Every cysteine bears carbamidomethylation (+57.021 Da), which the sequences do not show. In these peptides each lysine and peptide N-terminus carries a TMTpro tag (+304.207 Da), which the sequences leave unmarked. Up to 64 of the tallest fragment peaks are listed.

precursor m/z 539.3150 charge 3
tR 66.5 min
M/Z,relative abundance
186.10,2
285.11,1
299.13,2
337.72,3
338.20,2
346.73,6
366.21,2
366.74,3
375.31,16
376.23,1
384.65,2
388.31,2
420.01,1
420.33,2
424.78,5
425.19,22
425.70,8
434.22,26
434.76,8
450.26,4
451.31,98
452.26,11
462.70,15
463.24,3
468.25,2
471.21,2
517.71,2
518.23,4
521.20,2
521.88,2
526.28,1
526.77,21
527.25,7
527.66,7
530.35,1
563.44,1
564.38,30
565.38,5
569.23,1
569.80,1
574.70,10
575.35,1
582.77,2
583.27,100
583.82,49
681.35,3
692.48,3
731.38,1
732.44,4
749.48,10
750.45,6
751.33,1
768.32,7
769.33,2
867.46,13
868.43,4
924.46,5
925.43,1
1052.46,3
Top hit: DFNSVGQLK (0.99)
PTMs: only the fixed ones
Theoretical neutral mass: 1614.9227 Da
Share of listed intensity explained: 71%
Protein match: DNA topoisomerase 1 (topA, A0A291QD26)
Taxon: Streptomyces formicae
Order taken from the database: D1-N3
Fragment annotation: b8^2 (583.27); y1 (451.31); y2 (564.38); b5^2 (434.22); b7^2 (526.77); y4^2 (375.31); b6^2 (462.70); b5 (867.46); y1 iso1 (452.26); y4 (749.48); b8-18^2 or b8-17^2 (574.70); b4 (768.32); y3^2 (346.73); y2 iso1 (565.38); b6 (924.46); y5^2 (424.78); b5 iso1 (868.43); y4-17 (732.44); b3 (681.35); y3 (692.48); b7 (1052.46); b7-18^2 (517.71); b4 iso1 (769.33); b6 iso1 (925.43)

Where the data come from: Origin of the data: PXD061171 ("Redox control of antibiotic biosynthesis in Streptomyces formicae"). This one is from Streptomyces formicae. Recorded for this sample: material: whole-cell biomass; medium: SFM agar; time: 5 days growth. The digestion used trypsin. The mass spectrometer used was Orbitrap Eclipse, with CID as the fragmentation method. Fragment tolerance: 0.5 m/z.